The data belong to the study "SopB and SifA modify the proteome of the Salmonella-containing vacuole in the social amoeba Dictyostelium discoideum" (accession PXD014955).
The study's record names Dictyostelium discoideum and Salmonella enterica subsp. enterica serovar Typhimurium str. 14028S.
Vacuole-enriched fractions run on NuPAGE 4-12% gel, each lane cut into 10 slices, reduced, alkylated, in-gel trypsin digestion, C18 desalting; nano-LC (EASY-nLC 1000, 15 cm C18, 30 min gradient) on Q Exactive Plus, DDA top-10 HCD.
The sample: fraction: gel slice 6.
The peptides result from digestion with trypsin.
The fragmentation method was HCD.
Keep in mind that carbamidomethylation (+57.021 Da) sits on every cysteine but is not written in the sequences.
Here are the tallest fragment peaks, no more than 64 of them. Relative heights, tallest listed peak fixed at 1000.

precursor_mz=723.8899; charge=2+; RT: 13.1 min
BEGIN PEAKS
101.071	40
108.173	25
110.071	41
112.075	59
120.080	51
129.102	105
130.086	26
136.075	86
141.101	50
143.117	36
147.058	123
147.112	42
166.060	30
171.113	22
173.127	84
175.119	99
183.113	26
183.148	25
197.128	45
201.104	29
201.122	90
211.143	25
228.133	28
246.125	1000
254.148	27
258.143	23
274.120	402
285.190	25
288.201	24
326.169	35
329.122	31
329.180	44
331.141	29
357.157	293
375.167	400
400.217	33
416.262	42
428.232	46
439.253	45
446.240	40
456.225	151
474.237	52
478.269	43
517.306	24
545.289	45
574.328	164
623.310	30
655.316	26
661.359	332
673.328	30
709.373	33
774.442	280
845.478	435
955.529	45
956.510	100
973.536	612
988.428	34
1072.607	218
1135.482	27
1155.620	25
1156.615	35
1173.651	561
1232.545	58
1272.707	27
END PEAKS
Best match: [Carbamyl]-MVTVQALSGTGALR [moderate, 80%]
Assignments: y1 (175.119); y2 (288.201); y4 (416.262); y5 (517.306); y6 (574.328); y7 (661.359); y8 (774.442); y9 (845.478); y10 (973.536); y11 (1072.607); y12 (1173.651); b2 (274.120); b3 (375.167); b4 (474.237); b6 (673.328); y10-H2O (955.529); y10-NH3 (956.510); y10-H2O^2 (478.269); y12-NH3 (1156.615); b3-H2O (357.157); b4-H2O (456.225); b6-H2O (655.316); a1 (147.058); a2 (246.125); a4 (446.240); internal VT-CO (173.127); internal VT-H2O (183.113); internal VT (201.122); internal VQ (228.133); internal LSG (258.143); internal TVQ (329.180); internal TVQA (400.217); imm(Q) (101.071)